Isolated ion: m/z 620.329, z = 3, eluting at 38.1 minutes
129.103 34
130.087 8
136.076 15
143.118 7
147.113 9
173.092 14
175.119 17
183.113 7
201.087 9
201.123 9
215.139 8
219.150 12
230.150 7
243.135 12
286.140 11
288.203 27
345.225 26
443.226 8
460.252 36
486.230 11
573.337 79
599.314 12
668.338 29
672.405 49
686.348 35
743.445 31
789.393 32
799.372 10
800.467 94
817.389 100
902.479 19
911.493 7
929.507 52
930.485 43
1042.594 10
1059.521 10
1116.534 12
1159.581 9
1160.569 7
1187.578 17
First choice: ERAEISMLEGAVLD[+57.0215]IR
Match confidence: moderate
Precursor neutral mass: 1857.965 Da
Annotated peaks:
129.103 34 ?
130.087 8 ?
136.076 15 ?
143.118 7 ?
147.113 9 ?
173.092 14 internal-AE-CO
175.119 17 y1
183.113 7 internal-IS-H2O
201.087 9 internal-AE
201.123 9 internal-IS
215.139 8 internal-EI-CO
219.150 12 ?
230.150 7 ?
243.135 12 internal-EI
286.140 11 internal-LD[+57.0215]
288.203 27 y2
345.225 26 ?
443.226 8 y3-NH3
460.252 36 y3
486.230 11 b4
573.337 79 y4
599.314 12 b5
668.338 29 b6-H2O
672.405 49 y5
686.348 35 b6
743.445 31 y6
789.393 32 a7
799.372 10 b7-H2O
800.467 94 y7
817.389 100 b7
902.479 19 a8
911.493 7 y8-H2O
929.507 52 y8
930.485 43 b8
1042.594 10 y9
1059.521 10 b9
1116.534 12 b10
1159.581 9 a11
1160.569 7 ?
1187.578 17 b11

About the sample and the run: The biological source of the sample is Homo sapiens. The sample: material: cell lysate GST pull-down; extract: GST affinity purification, tryptic peptides. Protein cleavage by trypsin. Fragmentation by HCD; spectra measured on Q Exactive.